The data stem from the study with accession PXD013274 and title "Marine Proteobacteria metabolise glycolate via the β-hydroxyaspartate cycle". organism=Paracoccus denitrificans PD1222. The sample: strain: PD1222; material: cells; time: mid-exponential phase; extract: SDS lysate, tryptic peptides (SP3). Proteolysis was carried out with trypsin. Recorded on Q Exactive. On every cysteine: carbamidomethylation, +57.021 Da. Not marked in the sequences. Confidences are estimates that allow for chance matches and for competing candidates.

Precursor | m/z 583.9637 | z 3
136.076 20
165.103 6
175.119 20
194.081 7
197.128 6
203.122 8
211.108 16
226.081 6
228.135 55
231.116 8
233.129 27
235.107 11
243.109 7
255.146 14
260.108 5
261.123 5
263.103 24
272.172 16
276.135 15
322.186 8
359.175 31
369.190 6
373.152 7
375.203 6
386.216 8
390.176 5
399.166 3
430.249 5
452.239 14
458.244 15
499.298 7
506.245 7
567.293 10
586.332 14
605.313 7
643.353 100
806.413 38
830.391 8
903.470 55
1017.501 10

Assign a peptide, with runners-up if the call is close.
{"VQMVFQNPYGSLNPR": "99%"}

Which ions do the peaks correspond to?
136.076: Imm-Y, 175.119: y1, 203.122: internal MV-CO, 211.108: b2-NH3, 228.135: b2, 231.116: internal MV, 233.129: internal PY-CO, 243.109: internal QN, 255.146: y2-NH3, 260.108: internal QM, 261.123: internal PY, 272.172: y2, 276.135: internal FQ, 359.175: b3, 369.190: y3-NH3, 375.203: internal VFQ, 386.216: y3, 390.176: internal FQN, 430.249: a4, 452.239: y8++, 458.244: b4, 499.298: y4, 506.245: internal QMVF, 586.332: y5, 605.313: b5, 643.353: y6, 806.413: y7, 830.391: b7-NH3, 903.470: y8

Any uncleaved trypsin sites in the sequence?
No missed cleavages.

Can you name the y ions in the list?
y1, y2, y3, y4, y5, y6, y7 and y8.